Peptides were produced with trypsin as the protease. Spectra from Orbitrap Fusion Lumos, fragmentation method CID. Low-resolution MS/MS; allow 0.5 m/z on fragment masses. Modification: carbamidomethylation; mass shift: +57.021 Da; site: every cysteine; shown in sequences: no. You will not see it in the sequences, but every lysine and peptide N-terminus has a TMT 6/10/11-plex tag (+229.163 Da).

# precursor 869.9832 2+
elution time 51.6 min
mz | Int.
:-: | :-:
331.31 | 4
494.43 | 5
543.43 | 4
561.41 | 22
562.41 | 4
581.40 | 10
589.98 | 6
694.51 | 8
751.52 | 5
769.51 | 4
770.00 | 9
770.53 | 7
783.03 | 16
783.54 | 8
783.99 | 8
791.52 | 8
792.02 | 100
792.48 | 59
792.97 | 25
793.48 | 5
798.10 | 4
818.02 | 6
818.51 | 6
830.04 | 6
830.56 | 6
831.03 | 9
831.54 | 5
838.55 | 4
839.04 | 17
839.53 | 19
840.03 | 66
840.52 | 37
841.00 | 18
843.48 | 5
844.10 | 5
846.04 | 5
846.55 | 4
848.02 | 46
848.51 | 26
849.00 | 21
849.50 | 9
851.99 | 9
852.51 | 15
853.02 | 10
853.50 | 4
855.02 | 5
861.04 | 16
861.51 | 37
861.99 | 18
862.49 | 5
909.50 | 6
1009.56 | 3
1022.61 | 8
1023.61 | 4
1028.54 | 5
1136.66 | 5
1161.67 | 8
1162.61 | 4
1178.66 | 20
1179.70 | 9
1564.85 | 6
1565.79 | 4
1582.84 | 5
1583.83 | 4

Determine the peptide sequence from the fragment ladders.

A precursor at m/z 869.9832 with charge 2+ means a neutral mass of 1737.952 Da.

b ladder, starting at 1.007 for a proton, read from the N-terminus:
b1 331.31: +330.30 = T with the terminal +229.16
b2 494.43: +163.12 = Y
b3 581.40: +86.97 = S
b4 694.51: +113.11 = L/I
b5 751.52: +57.01 = G
b6 838.55: +87.03 = S
b7 909.50: +70.95 = A
b8 1022.61: +113.11 = L/I
b9 1178.66: +156.05 = R
b? 1564.85: +386.19 = an unread stretch
Step from the final b ion to the whole peptide (MH+ - H2O): 156.10 = R

Reading, N- to C-terminus: TYSLGSALR{386.19}R (unresolved stretches are given as masses). L stands for leucine or isoleucine, which have the same mass.

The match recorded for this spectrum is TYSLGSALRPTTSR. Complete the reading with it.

Gap 386.19 -> PTTS (386.180)
Its calculated mass is 1737.958 Da, and the precursor gives 1737.952.

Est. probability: 0.99
Assigned peaks: [(561.41, "y5"), (830.56, "y7"), (331.31, "b1"), (494.43, "b2"), (581.40, "b3"), (694.51, "b4"), (751.52, "b5"), (838.55, "b6"), (909.50, "b7"), (1022.61, "b8"), (1178.66, "b9"), (1564.85, "b13"), (783.03, "b13^2"), (543.43, "y5-H2O"), (1028.54, "y10-NH3"), (1161.67, "b9-NH3"), (861.04, "precursor-H2O^2"), (562.41, "y5 13C"), (1023.61, "b8 13C"), (1162.61, "b9-NH3 13C"), (1179.70, "b9 13C"), (1565.79, "b13 13C")]